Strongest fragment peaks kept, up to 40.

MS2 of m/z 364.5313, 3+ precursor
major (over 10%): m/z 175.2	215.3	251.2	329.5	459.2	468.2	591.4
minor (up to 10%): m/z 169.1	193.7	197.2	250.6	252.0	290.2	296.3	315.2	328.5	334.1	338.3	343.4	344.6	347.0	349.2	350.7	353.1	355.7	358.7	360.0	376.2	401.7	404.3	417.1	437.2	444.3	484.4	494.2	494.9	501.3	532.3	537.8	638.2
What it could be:
  [TMT6plex]-RDPGFDR (confidence 99%)
Chemical formula: C44[13C]4H75N14[15N]O14 | Monoisotopic mass: 1090.5722 Da | Precursor mass error: -0.2 ppm | Intensity explained: 61% | Bonds covered: 4 of 6 | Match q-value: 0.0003 | Protein: Phosphatidylinositol 4-kinase type 2-alpha (Pi4k2a, Q2TBE6) | Location: 407-413 | Residues the ladder does not order: R1-D2, F5-D6
Fragment assignments:
* 251.2 = b2++
* 591.4 = y5
* 459.2 = b6++
* 175.2 = y1
* 484.4 = b2-NH3
* 328.5 = b4++
* 437.2 = y3
* 296.3 = y5++
* 494.2 = y4

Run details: The origin of the sample is Mus musculus. The digesting enzyme was trypsin. The spectra were recorded with CID fragmentation. Fragment tolerance: 0.5 m/z.